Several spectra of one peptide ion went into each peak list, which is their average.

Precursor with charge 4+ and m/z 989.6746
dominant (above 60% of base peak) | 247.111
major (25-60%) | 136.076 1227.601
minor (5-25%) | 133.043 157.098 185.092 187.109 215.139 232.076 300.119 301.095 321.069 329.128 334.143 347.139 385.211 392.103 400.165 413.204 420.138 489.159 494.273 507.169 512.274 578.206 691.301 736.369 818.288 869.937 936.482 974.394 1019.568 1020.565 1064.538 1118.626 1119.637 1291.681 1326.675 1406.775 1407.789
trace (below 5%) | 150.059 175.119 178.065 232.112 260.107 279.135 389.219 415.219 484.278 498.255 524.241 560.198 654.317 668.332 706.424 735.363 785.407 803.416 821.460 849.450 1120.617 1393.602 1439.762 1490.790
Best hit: VSIDTSSLQYENDDLMRPDFNNDDYAIAC(cam)C(cam)VSPM
Conf.: 0.60
Other possibilities: anything else (0.40)
Matched peaks: {"133.043": "C(cam) immonium", "136.076": "Y immonium", "150.059": "y1", "187.109": "b2", "247.111": "y2", "329.128": "int. C(cam)VS-H2O", "334.143": "y3", "347.139": "int. C(cam)VS", "392.103": "int. AC(cam)C(cam)", "415.219": "b4", "420.138": "int. C(cam)C(cam)V", "498.255": "b5-H2O", "507.169": "int. C(cam)C(cam)VS", "785.407": "b8-H2O", "803.416": "b8"}

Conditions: In terms of species, the sample is from Escherichia coli. Fragmentation type: HCD.